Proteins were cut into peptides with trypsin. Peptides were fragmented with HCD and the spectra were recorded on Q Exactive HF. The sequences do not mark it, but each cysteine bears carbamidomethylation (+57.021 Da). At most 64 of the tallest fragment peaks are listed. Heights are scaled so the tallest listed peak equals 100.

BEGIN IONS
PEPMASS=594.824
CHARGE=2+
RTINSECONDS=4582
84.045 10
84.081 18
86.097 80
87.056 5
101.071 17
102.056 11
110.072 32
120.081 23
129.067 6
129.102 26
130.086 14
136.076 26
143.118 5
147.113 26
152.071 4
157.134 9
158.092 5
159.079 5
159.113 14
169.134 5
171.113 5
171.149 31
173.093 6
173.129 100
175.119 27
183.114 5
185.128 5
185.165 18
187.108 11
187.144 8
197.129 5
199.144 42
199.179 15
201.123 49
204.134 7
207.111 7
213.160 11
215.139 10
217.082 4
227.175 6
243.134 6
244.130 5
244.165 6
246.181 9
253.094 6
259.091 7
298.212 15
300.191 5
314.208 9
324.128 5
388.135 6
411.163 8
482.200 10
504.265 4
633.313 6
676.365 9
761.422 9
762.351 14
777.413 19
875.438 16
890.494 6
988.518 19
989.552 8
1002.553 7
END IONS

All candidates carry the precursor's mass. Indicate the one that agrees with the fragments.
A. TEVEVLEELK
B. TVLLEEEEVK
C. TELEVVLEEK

Answer: B
Matched b and y fragment ions: 1 for A, 9 for B and 1 for C.

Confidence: 0.99
Peak labels: [(84.05, "E-H2O immonium"), (84.08, "K-NH3 immonium"), (86.10, "L/I immonium"), (102.06, "E immonium"), (129.10, "y1-H2O"), (130.09, "y1-NH3"), (147.11, "y1"), (173.13, "a2"), (183.11, "b2-H2O"), (201.12, "b2"), (246.18, "y2"), (314.21, "b3"), (388.14, "internal EEE"), (504.27, "y4"), (633.31, "y5"), (762.35, "y6"), (875.44, "y7"), (988.52, "y8")]